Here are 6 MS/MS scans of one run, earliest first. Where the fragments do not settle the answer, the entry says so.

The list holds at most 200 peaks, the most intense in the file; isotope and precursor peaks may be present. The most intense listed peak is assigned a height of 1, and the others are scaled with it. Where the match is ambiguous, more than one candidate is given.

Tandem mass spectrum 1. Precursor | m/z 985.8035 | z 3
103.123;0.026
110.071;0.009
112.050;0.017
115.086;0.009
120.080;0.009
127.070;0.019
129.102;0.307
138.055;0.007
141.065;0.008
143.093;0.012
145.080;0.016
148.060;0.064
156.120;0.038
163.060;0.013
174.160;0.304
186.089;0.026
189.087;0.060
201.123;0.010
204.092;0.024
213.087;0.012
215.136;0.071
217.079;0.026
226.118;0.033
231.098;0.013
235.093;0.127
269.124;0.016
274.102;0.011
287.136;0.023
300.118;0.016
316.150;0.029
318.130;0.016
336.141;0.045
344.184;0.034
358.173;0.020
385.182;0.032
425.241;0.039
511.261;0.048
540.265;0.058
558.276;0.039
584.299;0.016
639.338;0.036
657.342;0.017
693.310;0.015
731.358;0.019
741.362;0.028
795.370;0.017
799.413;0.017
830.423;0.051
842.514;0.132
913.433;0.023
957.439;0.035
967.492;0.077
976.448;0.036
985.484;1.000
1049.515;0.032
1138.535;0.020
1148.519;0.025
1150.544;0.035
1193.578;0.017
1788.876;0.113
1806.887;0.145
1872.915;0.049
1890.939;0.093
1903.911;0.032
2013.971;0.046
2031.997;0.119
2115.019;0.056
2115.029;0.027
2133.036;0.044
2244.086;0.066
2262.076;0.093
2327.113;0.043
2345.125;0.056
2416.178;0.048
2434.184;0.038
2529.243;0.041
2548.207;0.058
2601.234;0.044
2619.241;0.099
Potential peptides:
1) ELTVDVAANKPAHTETEPQTETANATSE selected as M+1: secure, 98%
Calculated mass: 2953.3789 Da
Backbone bonds with an ion: 15 of 27
Annotation: 110.071 imm H; 148.060 y1; 189.087 int. TS; 201.123 int. TV; 213.087 int. TE-H2O; 215.136 a2; 217.079 y2-H2O; 226.118 int. PQ; 231.098 int. TE; 235.093 y2; 269.124 int. TAN-H2O; 287.136 int. TAN; 316.150 int. TVD; 318.130 y3-H2O; 336.141 y3; 344.184 b3; 358.173 int. TANA; 425.241 b4-H2O; 540.265 b5-H2O; 558.276 b5; 639.338 b6-H2O; 657.342 b6; 693.310 y7; 799.413 b8; 830.423 b16-H2O²⁺; 957.439 y18²⁺; 1148.519 y11; 1788.876 b17-H2O; 1806.887 b17; 1903.911 b18; 2013.971 b19-H2O; 2031.997 b19; 2115.029 b20-H2O; 2133.036 b20; 2244.086 b21-H2O; 2262.076 b21; 2345.125 b22-H2O; 2416.178 b23-H2O; 2434.184 b23; 2548.207 b24; 2601.234 b25-H2O; 2619.241 b25

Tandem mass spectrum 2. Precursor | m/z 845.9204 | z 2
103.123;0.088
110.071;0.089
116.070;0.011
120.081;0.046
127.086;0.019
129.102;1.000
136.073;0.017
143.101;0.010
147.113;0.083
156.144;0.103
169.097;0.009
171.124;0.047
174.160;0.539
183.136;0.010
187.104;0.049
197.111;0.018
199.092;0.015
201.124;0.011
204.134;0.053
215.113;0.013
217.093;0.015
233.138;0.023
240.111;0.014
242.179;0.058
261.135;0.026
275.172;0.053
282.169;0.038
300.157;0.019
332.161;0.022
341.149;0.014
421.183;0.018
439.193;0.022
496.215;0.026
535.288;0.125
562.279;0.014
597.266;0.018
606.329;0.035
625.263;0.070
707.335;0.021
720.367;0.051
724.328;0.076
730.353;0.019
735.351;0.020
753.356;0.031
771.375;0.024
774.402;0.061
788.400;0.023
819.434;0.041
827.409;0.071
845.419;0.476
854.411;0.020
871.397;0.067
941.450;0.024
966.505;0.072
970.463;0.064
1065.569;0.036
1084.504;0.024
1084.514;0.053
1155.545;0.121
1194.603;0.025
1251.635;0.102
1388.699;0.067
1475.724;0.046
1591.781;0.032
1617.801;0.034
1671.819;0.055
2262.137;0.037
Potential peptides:
1) DVSHGEVFVNAPYAGK selected as M+1: secure, 99%
Calculated mass: 1688.8158 Da
Backbone bonds with an ion: 13 of 15
Annotation: 110.071 imm H; 120.081 imm F; 129.102 y1-H2O; 136.073 imm Y; 147.113 y1; 187.104 a2; 204.134 y2; 275.172 y3; 332.161 int. APY; 421.183 b4-H2O; 439.193 b4; 496.215 b5; 535.288 y5; 597.266 a6; 606.329 y6; 625.263 b6; 720.367 y7; 724.328 b7; 819.434 y8; 845.419 prec²⁺; 871.397 b8; 966.505 y9; 970.463 b9; 1065.569 y10; 1084.504 b10; 1155.545 b11; 1194.603 y11; 1251.635 y12; 1388.699 y13; 1475.724 y14

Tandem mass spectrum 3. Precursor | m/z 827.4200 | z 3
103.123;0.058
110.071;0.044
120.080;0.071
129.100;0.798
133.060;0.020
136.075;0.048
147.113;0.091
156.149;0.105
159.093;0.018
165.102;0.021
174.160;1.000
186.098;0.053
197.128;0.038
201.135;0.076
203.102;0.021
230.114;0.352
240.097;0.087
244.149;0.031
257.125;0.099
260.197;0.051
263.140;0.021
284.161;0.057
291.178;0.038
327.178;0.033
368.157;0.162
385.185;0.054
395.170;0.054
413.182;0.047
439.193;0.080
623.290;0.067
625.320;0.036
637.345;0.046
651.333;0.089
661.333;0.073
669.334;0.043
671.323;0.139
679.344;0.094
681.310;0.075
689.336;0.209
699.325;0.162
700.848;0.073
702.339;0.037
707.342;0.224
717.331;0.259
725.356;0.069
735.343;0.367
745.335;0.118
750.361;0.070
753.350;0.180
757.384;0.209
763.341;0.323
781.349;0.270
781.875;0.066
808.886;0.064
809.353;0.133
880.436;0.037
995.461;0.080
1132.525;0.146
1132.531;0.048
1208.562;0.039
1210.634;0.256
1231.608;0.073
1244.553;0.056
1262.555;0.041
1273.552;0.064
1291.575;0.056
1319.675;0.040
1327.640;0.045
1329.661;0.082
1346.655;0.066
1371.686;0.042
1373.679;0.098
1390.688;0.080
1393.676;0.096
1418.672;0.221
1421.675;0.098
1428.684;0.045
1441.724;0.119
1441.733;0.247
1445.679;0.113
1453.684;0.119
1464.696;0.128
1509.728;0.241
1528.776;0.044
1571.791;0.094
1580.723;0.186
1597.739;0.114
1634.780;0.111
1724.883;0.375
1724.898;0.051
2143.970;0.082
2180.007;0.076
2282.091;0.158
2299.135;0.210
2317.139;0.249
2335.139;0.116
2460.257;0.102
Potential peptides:
1) QQQAGQIPVSPIVHDQDTFELK selected as M+2: favoured, 65%
2) QQQAGQ(+0.98)IPVSPIVHDQDTFELK selected as M+1: outside chance, 20%
Either deamidation, or the instrument picked a heavier isotope.
Annotation under the best match: 110.071 imm H; 120.080 imm F; 147.113 y1; 240.097 b2-NH3; 257.125 b2; 260.197 y2; 368.157 b3-NH3; 385.185 b3; 439.193 b4-NH3; 623.290 b6-H2O; 637.345 y5; 735.343 y6-NH3; 880.436 y7; 995.461 y8; 1132.525 y9; 1231.608 y10; 1327.640 y11-NH3; 1441.733 y12; 1528.776 y13; 1724.883 y15

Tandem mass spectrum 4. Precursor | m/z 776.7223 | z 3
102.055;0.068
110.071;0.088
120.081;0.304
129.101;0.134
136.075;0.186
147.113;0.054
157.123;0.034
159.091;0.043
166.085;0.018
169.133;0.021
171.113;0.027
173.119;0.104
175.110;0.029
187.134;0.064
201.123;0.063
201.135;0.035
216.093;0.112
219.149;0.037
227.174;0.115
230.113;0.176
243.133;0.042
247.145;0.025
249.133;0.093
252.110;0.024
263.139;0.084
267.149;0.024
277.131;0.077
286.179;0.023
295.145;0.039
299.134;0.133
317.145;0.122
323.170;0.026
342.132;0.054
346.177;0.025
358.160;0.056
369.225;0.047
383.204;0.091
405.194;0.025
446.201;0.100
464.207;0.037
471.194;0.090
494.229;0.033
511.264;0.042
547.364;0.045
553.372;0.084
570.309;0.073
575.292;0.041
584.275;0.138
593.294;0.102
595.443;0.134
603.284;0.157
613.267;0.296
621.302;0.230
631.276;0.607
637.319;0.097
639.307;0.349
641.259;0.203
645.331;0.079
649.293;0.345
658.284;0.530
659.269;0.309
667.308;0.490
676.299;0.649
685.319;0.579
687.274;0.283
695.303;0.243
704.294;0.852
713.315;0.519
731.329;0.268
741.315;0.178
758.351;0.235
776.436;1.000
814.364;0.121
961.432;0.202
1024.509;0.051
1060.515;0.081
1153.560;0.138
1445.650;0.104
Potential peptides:
1) ILIEDVPDEELVFESSQHNL selected as M+2: probable, 90%
Calculated mass: 2325.1376 Da
Backbone bonds with an ion: 9 of 19
Annotation: 102.055 imm E; 110.071 imm H; 120.081 imm F; 227.174 b2; 383.204 y3; 494.229 y4-NH3; 511.264 y4; 667.308 y6-H2O; 685.319 y6; 814.364 y7; 961.432 y8; 1024.509 b9; 1060.515 y9; 1153.560 b10

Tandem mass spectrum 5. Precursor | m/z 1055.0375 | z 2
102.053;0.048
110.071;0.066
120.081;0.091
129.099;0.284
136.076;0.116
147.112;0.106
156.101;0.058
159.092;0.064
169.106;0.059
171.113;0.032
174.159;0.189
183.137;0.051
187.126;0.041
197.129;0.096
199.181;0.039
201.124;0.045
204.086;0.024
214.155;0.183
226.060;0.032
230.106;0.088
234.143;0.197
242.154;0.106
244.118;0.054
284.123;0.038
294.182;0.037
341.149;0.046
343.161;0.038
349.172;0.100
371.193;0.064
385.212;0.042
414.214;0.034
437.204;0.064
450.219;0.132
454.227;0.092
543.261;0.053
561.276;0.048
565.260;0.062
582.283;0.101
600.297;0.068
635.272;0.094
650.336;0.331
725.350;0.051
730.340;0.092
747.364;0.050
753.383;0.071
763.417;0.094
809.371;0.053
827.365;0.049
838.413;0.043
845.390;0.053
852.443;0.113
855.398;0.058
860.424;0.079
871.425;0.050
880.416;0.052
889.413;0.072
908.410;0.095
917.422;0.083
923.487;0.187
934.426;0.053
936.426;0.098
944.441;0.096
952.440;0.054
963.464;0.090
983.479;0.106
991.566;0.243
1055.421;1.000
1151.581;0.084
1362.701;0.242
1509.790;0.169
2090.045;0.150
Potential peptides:
1) QIETQFGSLDNLISLTN(+0.98)SK: secure, 99%
Calculated mass: 2108.0637 Da
Backbone bonds with an ion: 10 of 18
Annotation: 102.053 imm E; 120.081 imm F; 147.112 y1; 214.155 a2; 234.143 y2; 242.154 b2; 343.161 int. LDN; 349.172 y3; 371.193 b3; 450.219 y4; 454.227 b4-H2O; 582.283 b5-H2O; 600.297 b5; 650.336 y6; 730.340 b6-NH3; 747.364 b6; 763.417 y7; 1362.701 y13; 1509.790 y14

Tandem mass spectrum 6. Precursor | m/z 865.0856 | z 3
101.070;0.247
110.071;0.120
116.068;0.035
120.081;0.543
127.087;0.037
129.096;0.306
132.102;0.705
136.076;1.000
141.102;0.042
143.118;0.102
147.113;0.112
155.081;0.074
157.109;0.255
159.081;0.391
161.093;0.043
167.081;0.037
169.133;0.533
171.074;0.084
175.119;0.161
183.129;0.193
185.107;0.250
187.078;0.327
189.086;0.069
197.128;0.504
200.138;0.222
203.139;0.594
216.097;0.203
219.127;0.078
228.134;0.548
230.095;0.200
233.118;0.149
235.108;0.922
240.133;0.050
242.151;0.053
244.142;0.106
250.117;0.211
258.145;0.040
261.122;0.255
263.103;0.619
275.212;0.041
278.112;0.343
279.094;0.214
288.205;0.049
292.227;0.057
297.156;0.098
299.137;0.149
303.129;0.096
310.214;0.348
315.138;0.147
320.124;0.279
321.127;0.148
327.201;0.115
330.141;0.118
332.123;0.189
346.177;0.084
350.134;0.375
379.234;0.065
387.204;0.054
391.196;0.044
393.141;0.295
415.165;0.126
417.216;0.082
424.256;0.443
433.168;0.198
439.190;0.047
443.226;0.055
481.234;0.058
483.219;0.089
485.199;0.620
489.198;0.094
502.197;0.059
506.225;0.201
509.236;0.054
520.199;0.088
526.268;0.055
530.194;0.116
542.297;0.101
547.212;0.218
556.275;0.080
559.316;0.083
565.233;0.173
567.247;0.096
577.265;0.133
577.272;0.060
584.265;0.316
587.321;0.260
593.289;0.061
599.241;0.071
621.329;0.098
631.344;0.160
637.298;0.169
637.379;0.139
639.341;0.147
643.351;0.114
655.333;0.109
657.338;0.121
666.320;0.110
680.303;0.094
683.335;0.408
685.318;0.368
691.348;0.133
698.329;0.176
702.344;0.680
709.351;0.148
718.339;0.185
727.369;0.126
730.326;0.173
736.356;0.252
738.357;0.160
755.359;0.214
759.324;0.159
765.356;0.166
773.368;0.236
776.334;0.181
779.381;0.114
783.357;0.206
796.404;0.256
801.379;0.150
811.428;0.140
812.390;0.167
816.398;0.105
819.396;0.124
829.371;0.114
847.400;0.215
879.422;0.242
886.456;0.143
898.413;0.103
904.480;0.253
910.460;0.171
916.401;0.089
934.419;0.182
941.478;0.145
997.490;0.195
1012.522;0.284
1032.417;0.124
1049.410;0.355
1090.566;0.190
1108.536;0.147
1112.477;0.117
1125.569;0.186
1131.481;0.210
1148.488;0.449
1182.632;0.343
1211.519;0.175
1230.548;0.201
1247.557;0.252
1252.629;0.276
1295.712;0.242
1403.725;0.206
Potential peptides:
1) DFSTNPNSADVVLNSQPVLNYDAL: probable, 90%
Calculated mass: 2592.2344 Da
Backbone bonds with an ion: 11 of 23
Annotation: 101.070 imm Q; 120.081 imm F; 132.102 y1; 136.076 imm Y; 203.139 y2; 235.108 a2; 263.103 b2; 299.137 int. PNS; 303.129 int. STN; 310.214 int. PVL; 327.201 int. VLN; 330.141 int. NSQ; 332.123 b3-H2O; 350.134 b3; 391.196 int. LNY; 393.141 int. NYD; 424.256 int. PVLN; 433.168 b4-H2O; 443.226 int. LNSQ; 481.234 y4; 485.199 int. PNSAD; 506.225 int. LNYD; 547.212 b5-H2O; 565.233 b5; 577.265 y5-H2O; 584.265 int. PNSADV; 587.321 int. PVLNY; 702.344 int. PVLNYD; 776.334 b7; 886.456 y8-H2O; 904.480 y8; 1049.410 b10; 1131.481 b11-NH3; 1148.488 b11; 1230.548 b12-NH3; 1247.557 b12

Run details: Digested with trypsin.